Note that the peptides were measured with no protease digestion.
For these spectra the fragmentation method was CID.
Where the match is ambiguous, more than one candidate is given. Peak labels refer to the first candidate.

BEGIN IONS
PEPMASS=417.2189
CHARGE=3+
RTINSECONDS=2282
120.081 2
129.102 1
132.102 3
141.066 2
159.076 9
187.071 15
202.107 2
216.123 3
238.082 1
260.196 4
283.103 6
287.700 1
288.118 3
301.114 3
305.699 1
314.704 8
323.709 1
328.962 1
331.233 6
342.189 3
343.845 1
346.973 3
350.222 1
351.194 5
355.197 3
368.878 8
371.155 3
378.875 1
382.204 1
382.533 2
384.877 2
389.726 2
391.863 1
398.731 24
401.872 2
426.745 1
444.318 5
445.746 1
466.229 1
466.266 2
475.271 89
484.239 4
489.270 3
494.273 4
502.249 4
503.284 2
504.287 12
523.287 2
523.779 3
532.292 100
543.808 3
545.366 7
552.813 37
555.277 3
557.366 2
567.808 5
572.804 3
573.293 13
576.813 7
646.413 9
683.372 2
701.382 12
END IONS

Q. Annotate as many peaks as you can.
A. 132.102 -> y1 +I, 260.196 -> y2 +K, 287.700 -> y5^2+ +SVK, 426.745 -> y7^2+ +YD, 475.271 -> y8^2+ +P, 532.292 -> y9^2+ +N, 355.197 -> y9^3+, 567.808 -> y10^2+ +A, 378.875 -> y10^3+, 187.071 -> b2 +DA, 301.114 -> b3 +N, 557.366 -> y5-NH3, 466.266 -> y8-H2O^2+, 523.287 -> y9-H2O^2+, 523.779 -> y9-NH3^2+, 283.103 -> b3-H2O, 159.076 -> a2

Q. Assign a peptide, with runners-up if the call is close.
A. DANPYDSVKKI
Assignment confidence: confident, 99%